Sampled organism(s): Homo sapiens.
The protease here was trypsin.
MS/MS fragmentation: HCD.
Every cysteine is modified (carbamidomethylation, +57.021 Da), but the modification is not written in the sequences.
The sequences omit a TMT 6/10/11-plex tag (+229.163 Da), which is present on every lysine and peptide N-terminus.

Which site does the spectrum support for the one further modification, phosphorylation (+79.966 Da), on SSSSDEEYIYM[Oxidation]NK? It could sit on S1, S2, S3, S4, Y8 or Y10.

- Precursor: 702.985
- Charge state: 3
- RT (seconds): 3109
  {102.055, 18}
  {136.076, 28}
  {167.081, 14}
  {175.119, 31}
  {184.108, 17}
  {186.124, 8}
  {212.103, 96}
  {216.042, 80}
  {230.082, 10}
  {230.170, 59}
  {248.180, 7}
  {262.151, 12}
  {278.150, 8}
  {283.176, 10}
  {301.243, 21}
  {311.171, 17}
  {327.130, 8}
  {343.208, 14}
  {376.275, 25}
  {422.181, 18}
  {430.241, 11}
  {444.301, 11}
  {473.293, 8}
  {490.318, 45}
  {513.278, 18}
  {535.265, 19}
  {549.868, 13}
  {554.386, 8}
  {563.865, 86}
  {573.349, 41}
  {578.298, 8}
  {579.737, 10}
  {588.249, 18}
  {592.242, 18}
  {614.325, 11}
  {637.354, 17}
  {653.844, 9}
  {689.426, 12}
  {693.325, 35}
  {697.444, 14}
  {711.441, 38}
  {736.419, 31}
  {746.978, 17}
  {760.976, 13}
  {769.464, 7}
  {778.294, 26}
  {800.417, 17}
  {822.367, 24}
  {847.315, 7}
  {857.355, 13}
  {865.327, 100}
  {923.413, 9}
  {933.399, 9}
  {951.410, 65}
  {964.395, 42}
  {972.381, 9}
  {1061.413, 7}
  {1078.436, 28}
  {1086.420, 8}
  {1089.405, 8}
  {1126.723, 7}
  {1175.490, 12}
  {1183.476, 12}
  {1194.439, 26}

The modified site is Y8, giving SSSSDEEY[Phospho]IYM[Oxidation]NK. Take y4 at 800.417 and b8 at 1194.439: this evidence fits Y8 and not Y10. For b5 at 693.325, b6 at 822.367 and b7 at 951.410, Y8 gives a match and placement on S4 gives none. ion(s): b5 at 693.325, b6 at 822.367 and b7 at 951.410 | fits: Y8 | does not fit: S3.

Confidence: high
Identified fragments: {"immonium Y(ph)": 216.042, "b7": 951.410, "whole tag": 230.170, "y2": 490.318, "b5": 693.325, "y4-CH4SO": 736.419, "immonium Y": 136.076, "b8": 1194.439, "y1": 376.275, "b6": 822.367, "immonium E": 102.055, "y3": 637.354, "y4": 800.417, "a7": 923.413, "b7-H2O": 933.399, "b4": 578.298, "y2-NH3": 473.293}